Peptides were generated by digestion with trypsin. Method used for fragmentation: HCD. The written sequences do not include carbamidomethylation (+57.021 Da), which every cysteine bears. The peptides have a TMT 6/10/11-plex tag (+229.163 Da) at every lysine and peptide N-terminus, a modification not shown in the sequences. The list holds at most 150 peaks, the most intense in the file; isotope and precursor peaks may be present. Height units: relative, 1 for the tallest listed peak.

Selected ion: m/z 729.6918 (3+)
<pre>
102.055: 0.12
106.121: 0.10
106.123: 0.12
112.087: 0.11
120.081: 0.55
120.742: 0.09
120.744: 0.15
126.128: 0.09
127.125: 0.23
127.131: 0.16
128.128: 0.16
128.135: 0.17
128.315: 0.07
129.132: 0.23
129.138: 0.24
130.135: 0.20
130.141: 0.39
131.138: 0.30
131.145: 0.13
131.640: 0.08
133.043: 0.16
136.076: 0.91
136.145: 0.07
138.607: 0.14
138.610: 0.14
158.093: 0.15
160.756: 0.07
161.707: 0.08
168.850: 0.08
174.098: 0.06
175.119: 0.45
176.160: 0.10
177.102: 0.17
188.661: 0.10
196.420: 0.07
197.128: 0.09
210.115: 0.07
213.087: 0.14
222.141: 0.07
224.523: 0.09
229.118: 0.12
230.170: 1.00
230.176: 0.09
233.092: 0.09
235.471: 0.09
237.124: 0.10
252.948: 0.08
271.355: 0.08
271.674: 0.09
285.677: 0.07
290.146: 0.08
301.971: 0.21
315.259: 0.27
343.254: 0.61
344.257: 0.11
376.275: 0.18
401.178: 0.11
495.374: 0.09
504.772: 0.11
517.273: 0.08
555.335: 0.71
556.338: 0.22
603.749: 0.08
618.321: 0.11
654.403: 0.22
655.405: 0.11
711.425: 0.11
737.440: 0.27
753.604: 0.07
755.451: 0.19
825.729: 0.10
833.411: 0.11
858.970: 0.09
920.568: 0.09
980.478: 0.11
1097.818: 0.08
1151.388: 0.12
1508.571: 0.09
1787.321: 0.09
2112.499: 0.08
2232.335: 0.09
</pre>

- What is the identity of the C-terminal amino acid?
  It is arginine (R).

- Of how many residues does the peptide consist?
  16 residues in total.

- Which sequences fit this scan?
  * LPDVTYCEFSQTVQDR - 0.99

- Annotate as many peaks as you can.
  102.06 is imm. E, 112.09 is imm. R-NH3, 120.08 is imm. F, 126.13 is tag reporter, 127.13 is tag reporter, 127.13 is tag reporter, 128.13 is tag reporter, 128.14 is tag reporter, 129.13 is tag reporter, 129.14 is tag reporter, 130.14 is tag reporter, 130.14 is tag reporter, 131.14 is tag reporter, 131.15 is tag reporter, 133.04 is imm. C(cam), 136.08 is imm. Y, 158.09 is y1-NH3, 175.12 is y1, 213.09 is PD internal, 230.17 is tag ion, 290.15 is y2, 315.26 is a1, 343.25 is b1, 344.26 is b1 M+1, 401.18 is y3-NH3, 517.27 is y4, 555.34 is b3, 556.34 is b3 M+1, 618.32 is y5, 654.40 is b4, 655.41 is b4 M+1, 737.44 is b5-H2O, 755.45 is b5, 833.41 is y7, 980.48 is y8

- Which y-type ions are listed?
  y1, y2, y4, y5, y7 and y8.

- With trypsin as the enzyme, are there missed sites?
  None present.